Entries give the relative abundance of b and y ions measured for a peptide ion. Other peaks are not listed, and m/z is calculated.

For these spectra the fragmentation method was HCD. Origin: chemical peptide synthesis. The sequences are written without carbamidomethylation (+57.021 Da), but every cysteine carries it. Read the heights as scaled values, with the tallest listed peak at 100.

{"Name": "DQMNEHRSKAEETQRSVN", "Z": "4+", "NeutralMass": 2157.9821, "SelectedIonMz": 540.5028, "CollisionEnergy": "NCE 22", "mz": [133.061, 244.093, 595.626, 639.306, 676.317], "intensity": [18, 18, 18, 100, 36], "ion": ["y1", "b2", "y15+++", "y16+++", "b17+++"]}

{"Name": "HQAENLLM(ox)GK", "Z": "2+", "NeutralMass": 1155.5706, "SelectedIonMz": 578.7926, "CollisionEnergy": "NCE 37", "mz": [147.113, 204.134, 266.125, 290.627, 337.162, 347.169, 351.170, 403.711, 446.234, 464.254, 466.204, 477.229, 510.263, 577.338, 580.247, 691.381, 693.331, 806.416, 820.423, 891.460, 953.451, 1010.472, 1019.519], "intensity": [31, 74, 100, 4, 12, 6, 73, 2, 1, 26, 15, 6, 2, 7, 55, 7, 78, 22, 5, 20, 3, 2, 5], "ion": ["y1", "y2", "b2", "b5++", "b3", "b6++", "y3", "b7++", "y8++", "y4", "b4", "b8++", "y9++", "y5", "b5", "y6", "b6", "b7", "y7", "y8", "b8", "b9", "y9"]}

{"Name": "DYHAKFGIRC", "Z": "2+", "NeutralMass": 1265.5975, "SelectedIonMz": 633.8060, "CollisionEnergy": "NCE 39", "mz": [179.048, 335.150, 390.713, 416.156, 487.194, 494.761, 505.255, 544.785, 576.293, 652.324, 780.419, 851.456, 988.515], "intensity": [17, 6, 2, 70, 8, 27, 24, 1, 3, 54, 65, 100, 11], "ion": ["y1", "y2", "y6++", "b3", "b4", "y8++", "y4", "b9++", "y9++", "y5", "y6", "y7", "y8"]}

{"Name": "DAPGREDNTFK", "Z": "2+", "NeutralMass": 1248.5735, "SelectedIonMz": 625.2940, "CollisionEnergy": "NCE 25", "mz": [147.113, 187.071, 294.181, 395.229, 478.707, 509.272, 532.262, 552.241, 567.781, 624.299, 626.289, 741.316, 855.359, 956.407, 966.464, 1063.517, 1103.475], "intensity": [16, 5, 10, 3, 5, 9, 50, 2, 100, 3, 4, 9, 3, 15, 1, 5, 16], "ion": ["y1", "b2", "y2", "y3", "b9++", "y4", "y9++", "b10++", "y10++", "y5", "b6", "b7", "b8", "b9", "y8", "y9", "b10"]}

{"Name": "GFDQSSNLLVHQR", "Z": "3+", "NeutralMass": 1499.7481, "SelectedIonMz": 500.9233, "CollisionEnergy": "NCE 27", "mz": [175.119, 205.097, 220.622, 270.156, 303.178, 320.124, 326.698, 383.240, 440.236, 440.262, 448.183, 483.778, 527.294, 535.215, 539.305, 591.323, 648.836, 652.389, 765.473, 879.516, 966.548, 1053.580], "intensity": [5, 26, 2, 2, 9, 13, 3, 2, 27, 3, 1, 18, 56, 1, 24, 21, 100, 19, 5, 3, 4, 7], "ion": ["y1", "b2", "y3++", "y4++", "y2", "b3", "y5++", "y6++", "y3", "y7++", "b4", "y8++", "y9++", "b5", "y4", "y10++", "y11++", "y5", "y6", "y7", "y8", "y9"]}

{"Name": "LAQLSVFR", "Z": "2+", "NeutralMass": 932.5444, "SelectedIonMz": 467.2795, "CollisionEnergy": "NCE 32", "mz": [175.119, 185.128, 313.187, 322.187, 421.256, 508.288, 621.372, 749.430, 820.468], "intensity": [41, 30, 22, 27, 15, 95, 100, 90, 56], "ion": ["y1", "b2", "b3", "y2", "y3", "y4", "y5", "y6", "y7"]}

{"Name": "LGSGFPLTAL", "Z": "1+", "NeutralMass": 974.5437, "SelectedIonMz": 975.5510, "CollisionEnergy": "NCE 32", "mz": [132.102, 171.113, 203.139, 258.145, 304.187, 315.166, 417.271, 462.235, 514.324, 559.287, 661.392, 672.372, 773.419, 844.456], "intensity": [2, 1, 6, 2, 28, 5, 6, 15, 100, 13, 6, 5, 3, 3], "ion": ["y1", "b2", "y2", "b3", "y3", "b4", "y4", "b5", "y5", "b6", "y6", "b7", "b8", "b9"]}

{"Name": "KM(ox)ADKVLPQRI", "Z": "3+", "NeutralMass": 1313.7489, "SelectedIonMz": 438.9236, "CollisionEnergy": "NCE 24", "mz": [257.161, 313.703, 345.186, 401.728, 416.262, 462.202, 513.314, 520.317, 590.297, 593.834, 626.398, 689.365, 725.467, 802.449], "intensity": [22, 7, 10, 36, 2, 3, 100, 5, 12, 16, 21, 7, 3, 3], "ion": ["y4++", "y5++", "b6++", "b7++", "y3", "b4", "y4", "y9++", "b5", "y10++", "y5", "b6", "y6", "b7"]}

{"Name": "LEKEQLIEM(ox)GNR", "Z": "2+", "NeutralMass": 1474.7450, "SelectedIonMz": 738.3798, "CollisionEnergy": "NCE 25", "mz": [493.219, 500.271, 617.316, 622.261, 628.330, 681.838, 735.345, 741.414, 848.429, 854.498, 976.488, 1105.531], "intensity": [11, 22, 100, 44, 11, 22, 44, 22, 22, 22, 33, 44], "ion": ["y4", "b4", "y10++", "y5", "b5", "y11++", "y6", "b6", "y7", "b7", "y8", "y9"]}

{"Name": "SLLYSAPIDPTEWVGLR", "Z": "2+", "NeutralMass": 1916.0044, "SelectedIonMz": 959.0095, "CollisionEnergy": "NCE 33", "mz": [175.119, 201.123, 288.203, 314.207, 345.224, 444.293, 477.271, 564.303, 630.372, 635.340, 641.843, 677.362, 759.415, 860.462, 957.515, 1072.542, 1185.626, 1282.679, 1353.716, 1440.748, 1603.812], "intensity": [5, 32, 1, 31, 9, 5, 4, 2, 10, 3, 12, 3, 1, 1, 87, 15, 4, 100, 14, 20, 7], "ion": ["y1", "b2", "y2", "b3", "y3", "y4", "b4", "b5", "y5", "b6", "y11++", "y12++", "y6", "y7", "y8", "y9", "y10", "y11", "y12", "y13", "y14"]}

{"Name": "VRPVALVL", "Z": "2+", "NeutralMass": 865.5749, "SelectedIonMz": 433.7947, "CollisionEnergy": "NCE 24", "mz": [132.102, 231.170, 318.713, 368.247, 523.335, 636.419, 735.488], "intensity": [22, 14, 9, 8, 14, 100, 48], "ion": ["y1", "y2", "b6++", "b7++", "b5", "b6", "b7"]}

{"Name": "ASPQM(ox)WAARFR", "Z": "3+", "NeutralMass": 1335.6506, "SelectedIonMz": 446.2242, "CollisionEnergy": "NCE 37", "mz": [159.076, 175.119, 275.166, 310.685, 322.187, 403.725, 477.242, 541.272, 589.798, 620.363, 806.442], "intensity": [52, 100, 5, 17, 21, 43, 29, 48, 17, 19, 14], "ion": ["b2", "y1", "y4++", "y5++", "y2", "y6++", "y7++", "y8++", "y9++", "y5", "y6"]}